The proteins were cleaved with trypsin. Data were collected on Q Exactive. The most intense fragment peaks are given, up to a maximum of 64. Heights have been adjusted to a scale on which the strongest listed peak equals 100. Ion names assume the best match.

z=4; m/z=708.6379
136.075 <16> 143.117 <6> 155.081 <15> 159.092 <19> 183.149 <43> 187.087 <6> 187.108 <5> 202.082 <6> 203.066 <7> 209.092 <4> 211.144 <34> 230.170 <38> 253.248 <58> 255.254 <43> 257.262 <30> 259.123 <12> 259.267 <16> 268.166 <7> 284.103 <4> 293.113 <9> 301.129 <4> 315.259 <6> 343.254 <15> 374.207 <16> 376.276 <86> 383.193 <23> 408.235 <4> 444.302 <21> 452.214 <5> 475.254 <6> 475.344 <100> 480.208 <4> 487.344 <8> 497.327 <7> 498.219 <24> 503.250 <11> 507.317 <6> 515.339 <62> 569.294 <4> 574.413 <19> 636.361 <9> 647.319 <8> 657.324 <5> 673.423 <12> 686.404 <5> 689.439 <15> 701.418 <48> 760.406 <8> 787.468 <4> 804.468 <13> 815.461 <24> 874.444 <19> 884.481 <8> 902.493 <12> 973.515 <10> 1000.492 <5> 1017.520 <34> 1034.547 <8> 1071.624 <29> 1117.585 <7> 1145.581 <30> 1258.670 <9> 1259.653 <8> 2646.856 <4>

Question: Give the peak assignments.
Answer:
y1 +K[TMT6plex]: 376.276
y2 +V: 475.344
y3 +V: 574.413
y4 +D: 689.439
y5 +D: 804.468
y8 +PGL: 1071.624
b1 +[TMT6plex]-I: 343.254
b2 +T: 444.302
b3 +A: 515.339
b4 +W: 701.418
b5 +N: 815.461
b6 +S: 902.493
b7 +D: 1017.520
b8 +Q: 1145.581
b9 +L: 1258.670
b3-H2O: 497.327
b6-H2O: 884.481
b7-NH3: 1000.492
a1: 315.259
a3: 487.344
a4: 673.423
a5: 787.468
a8: 1117.585
int(PG): 155.081
int(LP-CO): 183.149
int(NS): 202.082
int(SD): 203.066
int(LP): 211.144
int(PGL): 268.166
int(YE): 293.113
int(WN): 301.129
int(PIY): 374.207
int(PGLD): 383.193
int(PGLDD): 498.219
int(PIYE): 503.250
int(PIYEPG): 657.324
imm Y: 136.075
imm W: 159.092
cleaved tag: 230.170

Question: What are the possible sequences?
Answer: [TMT6plex]-ITAWNSDQLPIYEPGLDDVVK[TMT6plex] (0.99)

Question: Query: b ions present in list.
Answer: b1, b2, b3, b4, b5, b6, b7, b8 and b9.